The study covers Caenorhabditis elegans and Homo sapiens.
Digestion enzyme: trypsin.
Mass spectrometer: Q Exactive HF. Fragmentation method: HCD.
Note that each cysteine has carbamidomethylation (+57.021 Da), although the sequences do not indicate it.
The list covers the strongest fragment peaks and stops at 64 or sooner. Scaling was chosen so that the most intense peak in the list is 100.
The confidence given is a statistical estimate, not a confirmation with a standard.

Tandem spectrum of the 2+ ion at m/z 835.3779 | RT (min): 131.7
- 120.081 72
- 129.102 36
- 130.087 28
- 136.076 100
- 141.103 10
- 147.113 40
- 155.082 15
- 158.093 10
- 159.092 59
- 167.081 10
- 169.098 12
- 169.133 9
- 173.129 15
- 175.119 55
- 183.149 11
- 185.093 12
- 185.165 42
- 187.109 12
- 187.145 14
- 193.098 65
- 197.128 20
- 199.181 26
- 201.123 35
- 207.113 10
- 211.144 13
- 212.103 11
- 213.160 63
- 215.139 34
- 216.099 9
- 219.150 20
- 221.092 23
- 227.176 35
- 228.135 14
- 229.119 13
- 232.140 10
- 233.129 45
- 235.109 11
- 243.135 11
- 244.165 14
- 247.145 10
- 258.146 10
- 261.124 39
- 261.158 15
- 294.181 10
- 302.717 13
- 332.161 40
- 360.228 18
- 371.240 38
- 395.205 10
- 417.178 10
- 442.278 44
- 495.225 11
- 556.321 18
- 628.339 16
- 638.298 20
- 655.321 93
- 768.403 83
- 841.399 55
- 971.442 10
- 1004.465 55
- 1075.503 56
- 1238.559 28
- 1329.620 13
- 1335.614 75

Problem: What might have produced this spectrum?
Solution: GYNPYAYWPYYGR (0.99)

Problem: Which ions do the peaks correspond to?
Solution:
- imm Y, 136.076
- y1-NH3, 158.093
- imm W, 159.092
- y1, 175.119
- a2, 193.098
- b2, 221.092
- y2, 232.140
- internal PYA, 332.161
- y3, 395.205
- internal PYAY, 495.225
- y5-NH3, 638.298
- y5, 655.321
- y6, 841.399
- y7, 1004.465
- y8, 1075.503
- y9, 1238.559
- y10, 1335.614